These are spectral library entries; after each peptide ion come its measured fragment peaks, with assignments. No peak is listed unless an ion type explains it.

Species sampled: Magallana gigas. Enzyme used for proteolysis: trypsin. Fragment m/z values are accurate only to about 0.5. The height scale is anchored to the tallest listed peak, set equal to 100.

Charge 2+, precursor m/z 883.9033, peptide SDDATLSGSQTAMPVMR
```text
peak 306.3 2 y(2)
peak 472.2 2 b(5)-H2O
peak 502.3 100 y(4)
peak 503.3 14 y(4) 13C
peak 585.3 7 b(6)-H2O
peak 603.3 5 b(6)
peak 633.3 37 y(5)
peak 634.3 10 y(5) 13C
peak 672.3 6 b(7)-H2O
peak 704.4 11 y(6)
peak 705.4 3 y(6) 13C
peak 747.5 2 b(8)
peak 805.4 14 y(7)
peak 816.4 3 b(9)-H2O
peak 834.4 3 b(9)
peak 875.0 6 prec-H2O++
peak 933.5 9 y(8)
peak 944.4 4 b(10)-H2O
peak 962.5 4 b(10)
peak 1020.5 7 y(9)
peak 1021.5 3 y(9) 13C
peak 1045.5 3 b(11)-H2O
peak 1059.5 3 y(10)-H2O
peak 1063.4 7 b(11)
peak 1077.6 20 y(10)
peak 1078.6 8 y(10) 13C
peak 1116.5 13 b(12)-H2O
peak 1134.5 13 b(12)
peak 1135.5 6 b(12) 13C
peak 1146.6 3 y(11)-H2O
peak 1164.6 26 y(11)
peak 1165.5 11 y(11) 13C
peak 1247.5 29 b(13)-H2O
peak 1265.5 39 b(13)
peak 1266.5 18 b(13) 13C
peak 1277.7 5 y(12)
peak 1278.7 5 y(12) 13C
peak 1461.8 3 b(15)
peak 1592.8 3 b(16)
```
Confidence: 99%

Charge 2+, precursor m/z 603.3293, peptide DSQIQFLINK
```text
peak 261.3 8 y(2)
peak 331.3 5 b(3)
peak 374.4 11 y(3)
peak 444.3 10 b(4)
peak 487.4 9 y(4)
peak 502.5 9 y(8)++
peak 572.3 7 b(5)
peak 594.1 100 prec-H2O++
peak 634.5 16 y(5)
peak 719.4 7 b(6)
peak 762.5 30 y(6)
peak 763.5 4 y(6) 13C
peak 832.5 15 b(7)
peak 875.6 11 y(7)
peak 927.6 4 b(8)-H2O
peak 945.5 15 b(8)
peak 1059.6 4 b(9)
```
Confidence: 99%